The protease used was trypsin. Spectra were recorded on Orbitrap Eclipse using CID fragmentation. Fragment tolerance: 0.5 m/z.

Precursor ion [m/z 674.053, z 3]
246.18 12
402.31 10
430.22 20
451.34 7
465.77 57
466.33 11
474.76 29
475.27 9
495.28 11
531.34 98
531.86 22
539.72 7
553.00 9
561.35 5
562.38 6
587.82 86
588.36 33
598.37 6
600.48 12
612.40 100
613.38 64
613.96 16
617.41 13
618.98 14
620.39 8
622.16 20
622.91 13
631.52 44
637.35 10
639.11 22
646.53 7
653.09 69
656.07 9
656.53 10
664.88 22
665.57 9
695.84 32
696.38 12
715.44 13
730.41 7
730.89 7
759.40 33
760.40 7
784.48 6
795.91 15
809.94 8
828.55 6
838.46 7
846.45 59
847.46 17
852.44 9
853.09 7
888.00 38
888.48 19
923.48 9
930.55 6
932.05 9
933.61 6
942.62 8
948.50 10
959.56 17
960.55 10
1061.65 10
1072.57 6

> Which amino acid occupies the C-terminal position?
R, that is, arginine.

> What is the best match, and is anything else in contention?
[+304.2071]-SVAEVSALLSM[+15.9949]PLGVAR
Confidence in the match: near certain, 99%

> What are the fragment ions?
246.18,y2
402.31,y4
531.34,b8++
562.38,b3
587.82,b9++
612.40,y6
631.52,b10++
665.57,y13++
695.84,b11-H2O++
759.40,y7
760.40,y7 isotope
809.94,b13++
838.46,b14++
846.45,y8
847.46,y8 isotope
888.00,b15++
923.48,b16++
930.55,b7-H2O
948.50,b7
959.56,y9
960.55,y9 isotope
1061.65,b8
1072.57,y10

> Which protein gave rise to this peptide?
DUF742 domain-containing protein (J4032_08020, A0ABY3WFZ8), residues 78 to 94 (not unique: other genes encoding it, 1).

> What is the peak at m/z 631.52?
m/z 631.52 is assigned as b10++, that is, the first 10 residues (SVAEVSALLS), charge 2+.

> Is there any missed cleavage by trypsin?
No.